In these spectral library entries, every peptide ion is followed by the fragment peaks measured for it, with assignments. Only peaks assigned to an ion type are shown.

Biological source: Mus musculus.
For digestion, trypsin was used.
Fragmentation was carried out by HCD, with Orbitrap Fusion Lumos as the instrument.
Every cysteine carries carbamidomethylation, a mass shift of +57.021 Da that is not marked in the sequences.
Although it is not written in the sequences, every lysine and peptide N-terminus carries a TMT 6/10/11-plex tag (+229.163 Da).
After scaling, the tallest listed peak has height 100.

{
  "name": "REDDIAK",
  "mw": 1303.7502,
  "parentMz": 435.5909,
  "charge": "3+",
  "peaks": [[373.19, 100, "b4^2"], [315.67, 80, "b3^2"], [447.31, 66, "y2"], [728.34, 59, "b4-17"], [376.28, 58, "y1"], [560.40, 34, "y3"], [230.17, 33, "whole tag"], [745.37, 25, "b4"], [613.31, 17, "b3-17"], [675.42, 14, "y4"], [258.16, 10, "b2^2"], [193.64, 10, "b1^2"], [498.29, 8, "b2-17"], [630.34, 8, "b3"], [901.49, 8, "y6-18"], [841.43, 6, "b5-17"], [858.45, 6, "b5"], [929.49, 5, "b6"], [465.25, 5, "b6^2"], [429.73, 4, "b5^2"], [790.45, 4, "y5"], [386.27, 3, "b1"]]
}
Match confidence: near certain, 99%